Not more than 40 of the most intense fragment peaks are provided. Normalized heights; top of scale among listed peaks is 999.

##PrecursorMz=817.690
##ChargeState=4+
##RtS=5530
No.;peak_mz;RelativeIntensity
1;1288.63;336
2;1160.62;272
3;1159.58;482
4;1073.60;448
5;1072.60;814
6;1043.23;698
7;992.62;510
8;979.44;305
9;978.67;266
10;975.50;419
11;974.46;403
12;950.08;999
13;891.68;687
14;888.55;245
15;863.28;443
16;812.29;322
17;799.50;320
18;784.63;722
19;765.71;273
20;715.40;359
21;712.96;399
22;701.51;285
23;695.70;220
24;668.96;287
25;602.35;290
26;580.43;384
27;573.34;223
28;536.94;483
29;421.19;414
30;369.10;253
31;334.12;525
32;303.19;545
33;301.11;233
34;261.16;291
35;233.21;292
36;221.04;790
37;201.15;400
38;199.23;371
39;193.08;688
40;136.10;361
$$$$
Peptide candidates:
* GYLSPYFINKPETGAVELESPFILLADK[Formyl]K (prob. 0.85)
* something else (prob. 0.15)
PTMs: formylation on K28; Monoisotopic mass: 3266.7115 Da; Bond coverage: 15 of 28; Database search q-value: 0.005; Observed mass: 3266.731 Da
Fragment ions: 136.10 (immonium Y); 193.08 (a2+); 221.04 (b2+); 303.19 (y2+); 334.12 (b3+); 421.19 (b4+); 536.94 (y9++); 580.43 (y10++); 602.35 (y5+); 695.70 (y19+++); 701.51 (y12++); 715.40 (y6+); 765.71 (y13++); 784.63 (b14++); 863.28 (y23+++); 950.08 (y25+++); 975.50 (y8+); 1043.23 (y19++); 1072.60 (y9+); 1073.60 (y9+ isotope); 1159.58 (y10+); 1160.62 (y10+ isotope); 1288.63 (y11+)

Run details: Proteolysis was carried out with trypsin. Setup: Orbitrap Fusion, HCD. Expect fragment mass errors of up to 0.5 m/z.